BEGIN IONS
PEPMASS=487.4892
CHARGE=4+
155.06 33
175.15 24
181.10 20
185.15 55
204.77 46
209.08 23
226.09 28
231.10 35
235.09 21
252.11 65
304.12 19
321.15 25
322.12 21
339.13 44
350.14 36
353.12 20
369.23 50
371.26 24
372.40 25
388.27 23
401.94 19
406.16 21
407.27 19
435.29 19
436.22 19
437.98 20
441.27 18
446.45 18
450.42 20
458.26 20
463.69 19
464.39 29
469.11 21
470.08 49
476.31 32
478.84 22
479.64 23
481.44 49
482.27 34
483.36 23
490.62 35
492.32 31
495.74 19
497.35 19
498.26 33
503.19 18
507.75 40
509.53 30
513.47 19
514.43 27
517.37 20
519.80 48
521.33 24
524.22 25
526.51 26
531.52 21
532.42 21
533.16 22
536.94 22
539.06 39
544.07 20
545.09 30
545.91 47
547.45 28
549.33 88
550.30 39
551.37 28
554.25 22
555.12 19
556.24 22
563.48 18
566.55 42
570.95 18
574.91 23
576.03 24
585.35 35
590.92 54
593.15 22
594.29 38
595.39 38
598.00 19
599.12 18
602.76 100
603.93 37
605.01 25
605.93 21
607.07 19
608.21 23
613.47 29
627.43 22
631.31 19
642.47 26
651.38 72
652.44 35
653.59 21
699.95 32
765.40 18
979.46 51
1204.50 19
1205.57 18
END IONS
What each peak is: 185.15 y(1)+; 369.23 y(3)+; 498.26 y(4)+; 627.43 y(5)+; 979.46 y(8)+; 490.62 y(8)++; 554.25 y(9)++; 1204.50 y(10)+; 602.76 y(10)++; 651.38 y(11)++; 699.95 y(12)++; 252.11 b(2)+; 339.13 b(3)+; 549.33 b(5)+; 372.40 b(7)++; 235.09 b(2)-NH3+; 321.15 b(3)-H2O+; 550.30 b(5)+ 13C
Proposed sequence: NHSPLPPPQTNHEEPSR[Label:13C(6)15N(4)]
Match confidence: 99%
Chemical formula: C76[13C]6H125N23[15N]4O28
Monoisotopic mass: 1945.9270 Da
Intensity explained: 27%
Bond coverage: 11 of 16
Protein's organism: Homo sapiens
Observed mass: 1945.928 Da
Order not fixed by the main ion series: N1-H2, P4-L5, T10-H12, P15-S16

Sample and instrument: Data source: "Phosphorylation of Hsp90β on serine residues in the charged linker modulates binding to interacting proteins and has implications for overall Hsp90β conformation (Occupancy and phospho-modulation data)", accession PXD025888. The analysed material came from Homo sapiens. Spectra from Orbitrap Fusion. Fragments were measured at unit resolution, so match them within 0.5 m/z.